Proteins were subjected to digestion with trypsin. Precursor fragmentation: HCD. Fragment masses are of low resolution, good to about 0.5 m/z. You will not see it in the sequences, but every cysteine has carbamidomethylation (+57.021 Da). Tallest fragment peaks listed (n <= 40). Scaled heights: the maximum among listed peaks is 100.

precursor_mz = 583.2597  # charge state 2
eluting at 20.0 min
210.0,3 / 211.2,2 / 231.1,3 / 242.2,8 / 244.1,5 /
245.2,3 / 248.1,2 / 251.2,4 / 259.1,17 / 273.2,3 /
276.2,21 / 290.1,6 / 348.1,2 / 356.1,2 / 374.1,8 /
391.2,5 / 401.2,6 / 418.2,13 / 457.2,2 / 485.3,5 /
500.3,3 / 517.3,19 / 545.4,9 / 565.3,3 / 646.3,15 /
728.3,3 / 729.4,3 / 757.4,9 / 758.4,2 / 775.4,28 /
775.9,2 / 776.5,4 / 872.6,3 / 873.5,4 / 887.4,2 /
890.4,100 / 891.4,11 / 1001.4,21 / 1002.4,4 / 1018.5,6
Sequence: FQDEEVQRD
Estimated confidence: 0.99
Other contenders: nothing close
PTMs: none
Monoisotopic mass: 1164.5047 Da
Precursor error: +0.1 ppm
Explained intensity: 81%
Bonds covered: 7 of 8
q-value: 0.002
Measured neutral mass: 1164.505 Da
Residues whose order the peaks leave open: R8-D9
Annotated peaks: 890.4 = y7, 775.4 = y6, 276.2 = b2, 1001.4 = y8-NH3, 517.3 = y4, 259.1 = b2-NH3, 646.3 = y5, 418.2 = y3, 891.4 = y7 isotope, 757.4 = y6-H2O, 374.1 = b3-NH3, 401.2 = y3-NH3, 290.1 = y2, 1018.5 = y8, 391.2 = b3, 873.5 = y7-NH3, 1002.4 = y8-NH3 isotope, 273.2 = y2-NH3, 500.3 = y4-NH3, 248.1 = a2